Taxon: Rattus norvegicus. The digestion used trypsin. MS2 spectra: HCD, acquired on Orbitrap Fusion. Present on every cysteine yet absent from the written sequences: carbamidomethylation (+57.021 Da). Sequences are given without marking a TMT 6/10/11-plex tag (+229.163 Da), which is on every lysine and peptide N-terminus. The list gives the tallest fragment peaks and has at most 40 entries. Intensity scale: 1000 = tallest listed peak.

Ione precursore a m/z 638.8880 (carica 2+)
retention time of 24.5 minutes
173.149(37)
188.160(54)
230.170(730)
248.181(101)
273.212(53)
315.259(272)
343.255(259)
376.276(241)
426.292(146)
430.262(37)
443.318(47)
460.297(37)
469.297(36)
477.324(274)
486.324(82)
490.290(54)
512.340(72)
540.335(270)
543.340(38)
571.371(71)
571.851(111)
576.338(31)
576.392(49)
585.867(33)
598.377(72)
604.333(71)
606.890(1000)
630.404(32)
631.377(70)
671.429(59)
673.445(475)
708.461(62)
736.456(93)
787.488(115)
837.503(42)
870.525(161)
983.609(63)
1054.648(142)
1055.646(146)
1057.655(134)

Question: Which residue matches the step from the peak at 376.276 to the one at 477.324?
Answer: The difference is 101.048, which corresponds to threonine (T), residue mass 101.048.

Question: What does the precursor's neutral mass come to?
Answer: That works out to 1275.761 Da: (m/z − 1.00728) × 2.

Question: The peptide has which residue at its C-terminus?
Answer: K = lysine.

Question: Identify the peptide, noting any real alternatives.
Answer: LM(ox)NPVTK (0.99)

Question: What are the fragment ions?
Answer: 230.17 (whole tag), 315.26 (a1), 343.26 (b1), 376.28 (y1), 426.29 (b2-CH4SO), 460.30 (y2-NH3), 477.32 (y2), 490.29 (b2), 540.34 (b3-CH4SO), 576.34 (a3), 576.39 (y3), 604.33 (b3), 606.89 (precursor-CH4SO²⁺), 673.45 (y4), 736.46 (b5-CH4SO), 787.49 (y5), 837.50 (b6-CH4SO), 870.53 (y6-CH4SO)